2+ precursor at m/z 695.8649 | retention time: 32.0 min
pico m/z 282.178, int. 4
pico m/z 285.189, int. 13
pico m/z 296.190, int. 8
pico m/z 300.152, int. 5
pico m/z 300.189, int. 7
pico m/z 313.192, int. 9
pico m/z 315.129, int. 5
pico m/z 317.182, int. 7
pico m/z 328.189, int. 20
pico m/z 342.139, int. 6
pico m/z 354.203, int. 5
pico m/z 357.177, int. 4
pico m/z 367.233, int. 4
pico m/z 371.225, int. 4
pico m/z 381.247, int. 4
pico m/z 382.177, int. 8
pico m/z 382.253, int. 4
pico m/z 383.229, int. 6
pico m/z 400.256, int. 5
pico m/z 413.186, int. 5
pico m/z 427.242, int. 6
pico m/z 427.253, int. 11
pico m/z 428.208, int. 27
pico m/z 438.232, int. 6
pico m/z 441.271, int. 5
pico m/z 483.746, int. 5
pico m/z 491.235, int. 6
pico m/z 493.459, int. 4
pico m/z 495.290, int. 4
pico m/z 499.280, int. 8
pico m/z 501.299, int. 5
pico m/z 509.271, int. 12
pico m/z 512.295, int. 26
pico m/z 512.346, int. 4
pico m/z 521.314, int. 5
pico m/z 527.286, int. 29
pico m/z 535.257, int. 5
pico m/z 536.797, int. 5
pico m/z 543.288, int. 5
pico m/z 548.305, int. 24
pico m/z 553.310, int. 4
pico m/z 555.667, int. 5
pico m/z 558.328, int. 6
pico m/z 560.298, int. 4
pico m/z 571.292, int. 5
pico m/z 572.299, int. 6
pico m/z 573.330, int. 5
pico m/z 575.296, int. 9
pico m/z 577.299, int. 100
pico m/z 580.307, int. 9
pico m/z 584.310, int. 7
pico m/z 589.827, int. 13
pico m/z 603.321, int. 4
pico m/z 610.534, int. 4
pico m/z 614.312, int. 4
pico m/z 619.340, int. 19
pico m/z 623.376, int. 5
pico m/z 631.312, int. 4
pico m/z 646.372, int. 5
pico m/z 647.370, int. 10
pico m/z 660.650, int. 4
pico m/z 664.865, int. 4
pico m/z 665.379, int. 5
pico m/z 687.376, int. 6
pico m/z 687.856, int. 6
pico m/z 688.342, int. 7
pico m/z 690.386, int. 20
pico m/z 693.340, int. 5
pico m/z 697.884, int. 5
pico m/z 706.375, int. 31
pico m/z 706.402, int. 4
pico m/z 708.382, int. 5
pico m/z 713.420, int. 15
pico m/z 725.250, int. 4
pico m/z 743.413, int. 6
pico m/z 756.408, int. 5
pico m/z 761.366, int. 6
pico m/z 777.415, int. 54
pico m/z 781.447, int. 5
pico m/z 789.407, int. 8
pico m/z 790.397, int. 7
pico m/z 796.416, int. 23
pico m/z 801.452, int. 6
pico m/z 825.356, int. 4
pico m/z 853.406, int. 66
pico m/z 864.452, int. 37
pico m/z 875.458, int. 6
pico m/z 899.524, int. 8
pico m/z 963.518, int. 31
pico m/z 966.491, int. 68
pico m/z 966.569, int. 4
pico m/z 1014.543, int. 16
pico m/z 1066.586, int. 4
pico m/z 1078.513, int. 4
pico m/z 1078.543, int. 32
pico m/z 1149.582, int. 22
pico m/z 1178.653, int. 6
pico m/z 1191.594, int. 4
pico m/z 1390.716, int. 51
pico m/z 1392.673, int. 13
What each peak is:
  577.299 y5
  690.386 y6 +L
  777.415 y7 +S
  864.452 y8 +S
  963.518 y9 +V
  1078.543 y10 +D
  1149.582 y11 +A
  575.296 y11²⁺
  313.192 b4
  428.208 b5 +D
  527.286 b6 +V
  614.312 b7 +S
  317.182 y3-CH4SO
  713.420 y7-CH4SO
  899.524 y9-CH4SO
  1014.543 y10-CH4SO
  509.271 b6-H2O
  796.416 b9-H2O
  285.189 a4
  1390.716 precursor
  357.177 internal GLAD
Best candidate: AGLADVSSLPVSM[Oxidation]K
Probability: 99%
Elemental formula: C59H103N15O21S; Matched intensity: 44%; Organism: Caulobacter vibrioides; Measured neutral mass: 1389.715 Da; Order not fixed by the main ion series: A1-L3, P10-K14

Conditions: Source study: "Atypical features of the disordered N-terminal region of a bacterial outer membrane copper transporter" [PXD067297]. Source species: Caulobacter vibrioides NA1000. Conditions of this sample: strain: NA1000; medium: PYE. The proteins underwent trypsin digestion. The instrument used was timsTOF Pro.